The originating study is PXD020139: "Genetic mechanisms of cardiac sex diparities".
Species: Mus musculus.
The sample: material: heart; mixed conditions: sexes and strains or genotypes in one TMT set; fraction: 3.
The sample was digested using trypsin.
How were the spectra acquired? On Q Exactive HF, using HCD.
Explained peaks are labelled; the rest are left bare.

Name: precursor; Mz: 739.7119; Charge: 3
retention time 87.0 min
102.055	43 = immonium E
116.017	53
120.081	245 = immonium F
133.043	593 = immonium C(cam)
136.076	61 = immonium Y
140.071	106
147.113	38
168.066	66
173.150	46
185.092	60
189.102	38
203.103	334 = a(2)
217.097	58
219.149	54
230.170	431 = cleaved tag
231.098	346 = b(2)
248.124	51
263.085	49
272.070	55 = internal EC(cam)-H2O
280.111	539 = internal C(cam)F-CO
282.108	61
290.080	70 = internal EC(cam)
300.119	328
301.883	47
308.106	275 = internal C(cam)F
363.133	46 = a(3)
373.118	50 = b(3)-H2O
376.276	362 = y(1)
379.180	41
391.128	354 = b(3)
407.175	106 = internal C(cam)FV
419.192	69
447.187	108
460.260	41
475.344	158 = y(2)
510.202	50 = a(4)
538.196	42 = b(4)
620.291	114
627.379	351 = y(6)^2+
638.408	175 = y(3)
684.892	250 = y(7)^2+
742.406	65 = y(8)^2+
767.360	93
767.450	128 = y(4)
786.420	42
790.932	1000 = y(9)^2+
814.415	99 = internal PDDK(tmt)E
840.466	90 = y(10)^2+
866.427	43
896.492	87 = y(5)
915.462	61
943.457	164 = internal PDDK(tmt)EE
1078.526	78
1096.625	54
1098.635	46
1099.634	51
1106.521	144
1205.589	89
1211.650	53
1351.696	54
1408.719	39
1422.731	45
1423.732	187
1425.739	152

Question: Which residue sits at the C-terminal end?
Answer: Lysine, K.

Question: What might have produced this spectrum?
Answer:
  TEC(cam)FVPDDK(tmt)EEYVK(tmt) (firm, 99%)

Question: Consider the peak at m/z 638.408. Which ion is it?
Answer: m/z: 638.408 | Ion: y(3) | Description: the last 3 residues (YVK), charge 1+

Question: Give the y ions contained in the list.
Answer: y1, y2, y3, y4, y5, y6, y7, y8, y9 and y10.

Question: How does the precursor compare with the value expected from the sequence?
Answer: The calculated m/z comes out at 739.7098, for an error of +2.8 ppm.